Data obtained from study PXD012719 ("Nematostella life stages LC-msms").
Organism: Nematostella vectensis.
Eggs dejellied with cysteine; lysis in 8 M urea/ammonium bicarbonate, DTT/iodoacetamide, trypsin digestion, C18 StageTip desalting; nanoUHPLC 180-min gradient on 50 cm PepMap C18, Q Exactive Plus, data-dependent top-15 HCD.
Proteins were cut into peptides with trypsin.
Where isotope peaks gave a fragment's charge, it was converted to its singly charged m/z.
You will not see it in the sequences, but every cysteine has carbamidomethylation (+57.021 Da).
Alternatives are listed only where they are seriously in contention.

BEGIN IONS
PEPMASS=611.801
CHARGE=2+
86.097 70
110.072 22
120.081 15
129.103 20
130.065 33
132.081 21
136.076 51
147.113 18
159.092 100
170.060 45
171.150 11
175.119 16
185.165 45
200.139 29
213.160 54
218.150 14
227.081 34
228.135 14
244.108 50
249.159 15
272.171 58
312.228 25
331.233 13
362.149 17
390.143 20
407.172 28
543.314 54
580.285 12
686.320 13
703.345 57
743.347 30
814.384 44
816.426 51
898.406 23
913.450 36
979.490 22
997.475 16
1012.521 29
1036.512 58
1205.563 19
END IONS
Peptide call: WGYICPDIAK
Match probability: 0.99
Alternative assignments: none
Modified residues: only the fixed ones
Explained intensity: 50%
Backbone bonds with an ion: 8 of 9
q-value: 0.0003
Organism: Nematostella vectensis
Neutral mass: 1221.587 Da
Residues whose order the peaks leave open: P6-D7
Explained peaks: 86.097 (imm(L/I)), 129.103 (y1-H2O), 136.076 (imm(Y)), 147.113 (y1), 159.092 (imm(W)), 200.139 (y2-H2O), 218.150 (y2), 244.108 (b2), 331.233 (y3), 407.172 (b3), 543.314 (y5), 686.320 (y6-NH3), 703.345 (y6), 816.426 (y7), 979.490 (y8), 1036.512 (y9)